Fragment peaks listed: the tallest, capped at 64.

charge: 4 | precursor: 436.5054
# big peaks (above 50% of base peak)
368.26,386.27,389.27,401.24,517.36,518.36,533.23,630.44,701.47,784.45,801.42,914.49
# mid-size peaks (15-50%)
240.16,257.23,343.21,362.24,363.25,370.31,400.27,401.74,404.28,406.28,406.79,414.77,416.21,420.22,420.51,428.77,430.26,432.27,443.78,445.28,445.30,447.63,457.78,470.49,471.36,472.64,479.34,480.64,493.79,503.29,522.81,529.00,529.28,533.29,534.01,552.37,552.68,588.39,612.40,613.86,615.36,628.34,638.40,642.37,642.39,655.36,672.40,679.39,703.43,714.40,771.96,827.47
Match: SGKLKGDDLQAIKKEL
Confidence: almost certain, 99%
Formula: C76H135N21O25 | Monoisotopic mass: 1741.9938 Da | Cleavages seen: 9 of 15 | Protein match: Heterogeneous nuclear ribonucleoproteins C1/C2 (HNRNPC, P07910) | Position in protein: 185-200 | Organism: Homo sapiens | Measured neutral mass: 1741.992 Da | Peptide ends: one end was not made by the enzyme | Order not shown by the fragments: S1-L4, G6-D7, K14-L16
Marked peaks:
ion	m/z
y3	389.27
y4	517.36
y5	630.44
y6	701.47
y9(2+)	529.28
y11(2+)	615.36
y12(2+)	679.39
b4	386.27
b8	801.42
b8(2+)	401.24
b9	914.49
b9(2+)	457.78
b12(2+)	613.86
y5-H2O	612.40
b4-H2O	368.26
p-H2O(4+)	432.27

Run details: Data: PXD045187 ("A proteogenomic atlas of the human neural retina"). The sample under study is from Homo sapiens. Sample details: material: neural retina; clinical group: healthy (no visual impairment). Enzyme: chymotrypsin. Run on timsTOF Pro 2. Expect fragment mass errors of up to 0.5 m/z.